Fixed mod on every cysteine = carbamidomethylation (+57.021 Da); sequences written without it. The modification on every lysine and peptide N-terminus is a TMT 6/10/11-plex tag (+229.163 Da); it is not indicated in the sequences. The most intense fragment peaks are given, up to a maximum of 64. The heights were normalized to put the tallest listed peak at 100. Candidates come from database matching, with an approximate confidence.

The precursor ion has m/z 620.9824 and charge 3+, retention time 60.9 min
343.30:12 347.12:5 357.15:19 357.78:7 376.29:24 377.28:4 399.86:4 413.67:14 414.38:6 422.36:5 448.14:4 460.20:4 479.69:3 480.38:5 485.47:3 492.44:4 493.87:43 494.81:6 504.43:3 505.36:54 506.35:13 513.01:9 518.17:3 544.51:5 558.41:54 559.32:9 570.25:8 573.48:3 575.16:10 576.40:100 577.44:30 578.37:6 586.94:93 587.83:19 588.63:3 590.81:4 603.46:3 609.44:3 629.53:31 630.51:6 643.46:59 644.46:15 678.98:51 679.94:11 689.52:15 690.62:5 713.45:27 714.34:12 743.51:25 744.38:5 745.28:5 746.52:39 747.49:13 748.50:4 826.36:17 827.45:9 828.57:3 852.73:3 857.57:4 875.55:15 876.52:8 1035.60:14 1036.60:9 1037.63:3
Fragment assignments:
mz,ion
376.29,y1
505.36,y2
576.40,y3
689.52,y4
746.52,y5
875.55,y6
1035.60,y7
575.16,y8^2
713.45,b4
357.15,b4^2
826.36,b5
413.67,b5^2
493.87,b6^2
558.41,b7^2
586.94,b8^2
678.98,b10^2
743.51,b11^2
857.57,y6-H2O
643.46,b9^2 or y9^2
377.28,y1+i
506.35,y2+i
577.44,y3+i
690.62,y4+i
714.34,b4+i
747.49,y5+i
827.45,b5+i
876.52,y6+i
1036.60,y7+i
Rank 1: EGCHLCEGLAEK (confidence 99%)
Elemental formula: C72[13C]8H131N19[15N]2O25S2; Calculated monoisotopic mass: 1859.9275 Da; Cleavages seen: 8 of 11; Protein: Glutaredoxin 2 (Synpcc7942_1485, Q31N54); Protein's organism: Synechococcus elongatus; Stretches of unproven order: E1-H4

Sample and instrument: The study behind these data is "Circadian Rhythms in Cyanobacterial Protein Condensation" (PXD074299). Sample species: Synechococcus elongatus PCC 7942 = FACHB-805. Sample conditions: strain: PCC 7942; time: dawn; extract: insoluble pellet fraction. enzyme=trypsin. Fragmentation was carried out by CID, with Orbitrap Fusion Lumos as the instrument. Low-resolution MS/MS; allow 0.5 m/z on fragment masses.